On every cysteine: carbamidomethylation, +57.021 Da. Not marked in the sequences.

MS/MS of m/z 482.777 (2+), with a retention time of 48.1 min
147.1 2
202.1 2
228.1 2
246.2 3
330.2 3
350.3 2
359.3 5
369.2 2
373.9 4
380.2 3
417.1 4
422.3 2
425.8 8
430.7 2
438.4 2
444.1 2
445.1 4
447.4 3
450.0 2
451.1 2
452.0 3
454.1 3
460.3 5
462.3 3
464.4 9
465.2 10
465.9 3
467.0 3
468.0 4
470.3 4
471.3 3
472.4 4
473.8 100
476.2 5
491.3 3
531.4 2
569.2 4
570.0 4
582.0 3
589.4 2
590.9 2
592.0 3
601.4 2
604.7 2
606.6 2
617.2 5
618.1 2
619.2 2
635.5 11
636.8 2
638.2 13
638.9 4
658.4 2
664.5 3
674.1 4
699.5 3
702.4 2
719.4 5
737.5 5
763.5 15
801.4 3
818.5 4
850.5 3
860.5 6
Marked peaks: y1 +K 147.1, y2 +V 246.2, y3 +L 359.3, y4 +L 472.4, y5 +Y 635.5, y6 +Q 763.5, y7 +S 850.5, b2 +NS 202.1, b3 +Q 330.2, b6 +YLL 719.4, b7 +V 818.5, b4-NH3 476.2, b6-NH3 702.4, b7-NH3 801.4, a4 465.2, precursor-H2O++ 473.8
First choice: NSQYLLVK, confident, 99%
Protein match: Putative ATP-dependent helicase YeeB (yeeB, O34469)

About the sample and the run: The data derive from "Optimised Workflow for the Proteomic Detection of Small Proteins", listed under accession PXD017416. Organism(s): Bacillus subtilis subsp. subtilis str. 168. Sample conditions: strain: 168 trp+; material: cells; extract: trypsin digest; method: LTQ Orbitrap Elite, CID. The peptides come from proteins digested with trypsin. MS2 fragmentation method: CID. Fragment tolerance: 0.5 m/z.